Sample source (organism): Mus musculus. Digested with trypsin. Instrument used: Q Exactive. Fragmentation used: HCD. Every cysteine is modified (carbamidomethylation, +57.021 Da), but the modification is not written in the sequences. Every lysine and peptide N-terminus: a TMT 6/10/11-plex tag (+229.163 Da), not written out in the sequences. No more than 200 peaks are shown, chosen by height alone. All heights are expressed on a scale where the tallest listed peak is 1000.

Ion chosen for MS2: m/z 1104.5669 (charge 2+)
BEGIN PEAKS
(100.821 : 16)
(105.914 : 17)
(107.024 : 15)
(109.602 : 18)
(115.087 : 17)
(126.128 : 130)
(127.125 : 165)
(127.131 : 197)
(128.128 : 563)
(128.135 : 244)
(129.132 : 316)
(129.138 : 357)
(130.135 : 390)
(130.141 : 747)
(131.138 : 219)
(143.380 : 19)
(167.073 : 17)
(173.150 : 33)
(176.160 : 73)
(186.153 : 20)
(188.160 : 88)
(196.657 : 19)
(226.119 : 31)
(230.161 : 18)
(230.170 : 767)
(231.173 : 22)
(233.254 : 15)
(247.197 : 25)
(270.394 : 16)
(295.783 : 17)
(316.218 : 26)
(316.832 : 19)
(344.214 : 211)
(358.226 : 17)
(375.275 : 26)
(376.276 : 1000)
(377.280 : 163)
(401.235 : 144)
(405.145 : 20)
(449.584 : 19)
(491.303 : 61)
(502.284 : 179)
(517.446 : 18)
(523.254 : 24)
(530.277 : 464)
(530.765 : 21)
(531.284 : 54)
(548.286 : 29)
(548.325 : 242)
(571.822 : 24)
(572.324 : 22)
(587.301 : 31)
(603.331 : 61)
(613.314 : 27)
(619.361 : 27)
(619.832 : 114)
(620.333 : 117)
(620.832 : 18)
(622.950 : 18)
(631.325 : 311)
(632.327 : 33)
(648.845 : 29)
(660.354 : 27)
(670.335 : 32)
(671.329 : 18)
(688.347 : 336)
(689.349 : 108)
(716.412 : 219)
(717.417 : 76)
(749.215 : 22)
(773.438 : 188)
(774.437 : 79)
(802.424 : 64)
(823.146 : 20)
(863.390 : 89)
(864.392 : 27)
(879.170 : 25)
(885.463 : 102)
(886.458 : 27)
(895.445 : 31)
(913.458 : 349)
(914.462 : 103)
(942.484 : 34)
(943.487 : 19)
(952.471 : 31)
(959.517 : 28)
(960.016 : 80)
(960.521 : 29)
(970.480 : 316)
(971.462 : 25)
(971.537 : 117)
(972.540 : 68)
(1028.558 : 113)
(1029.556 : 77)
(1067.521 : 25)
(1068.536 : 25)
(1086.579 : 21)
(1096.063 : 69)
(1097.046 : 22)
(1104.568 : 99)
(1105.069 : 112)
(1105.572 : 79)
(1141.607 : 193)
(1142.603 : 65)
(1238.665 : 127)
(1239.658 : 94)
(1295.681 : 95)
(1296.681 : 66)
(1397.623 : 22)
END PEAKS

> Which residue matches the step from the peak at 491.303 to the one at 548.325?
Subtraction gives 57.022, which matches the residue mass of glycine (G) (57.021).

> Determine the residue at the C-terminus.
Lysine, i.e. K.

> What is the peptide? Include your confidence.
{"NGETGPQGPP(+15.99)GPTGPAGDK": "90%"}

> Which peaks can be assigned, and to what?
376.276 [y1], 491.303 [y2], 548.325 [y3], 619.361 [y4], 716.412 [y5], 773.438 [y6], 971.537 [y8], 1028.558 [y9], 1141.607 [y10], 1238.665 [y11], 619.832 [y11^2+], 1295.681 [y12], 344.214 [b1], 401.235 [b2], 530.277 [b3], 631.325 [b4], 688.347 [b5], 913.458 [b7], 970.480 [b8], 613.314 [b4-18], 670.335 [b5-18], 895.445 [b7-18], 952.471 [b8-18], 316.218 [a1], 502.284 [a3], 603.331 [a4], 660.354 [a5], 885.463 [a7], 942.484 [a8], 1096.063 [precursor-17^2+], 1104.568 [precursor^2+], 226.119 [int(PQ)], 523.254 [int(PP(+15.99)GPTG)], 230.170 [cleaved tag], 126.128 [reporter ion], 127.125 [reporter ion], 127.131 [reporter ion], 128.128 [reporter ion], 128.135 [reporter ion], 129.132 [reporter ion], 129.138 [reporter ion], 130.135 [reporter ion], 130.141 [reporter ion], 131.138 [reporter ion], 231.173 [cleaved tag isotope], 377.280 [y1 isotope], 531.284 [b3 isotope], 620.333 [y11^2+ isotope], 620.832 [y11^2+ 2nd isotope], 632.327 [b4 isotope], 689.349 [b5 isotope], 717.417 [y5 isotope], 774.437 [y6 isotope], 886.458 [a7 isotope], 914.462 [b7 isotope], 943.487 [a8 isotope], 972.540 [y8 isotope], 1029.556 [y9 isotope], 1105.069 [precursor^2+ isotope], 1105.572 [precursor^2+ 2nd isotope], 1142.603 [y10 isotope], 1239.658 [y11 isotope], 1296.681 [y12 isotope]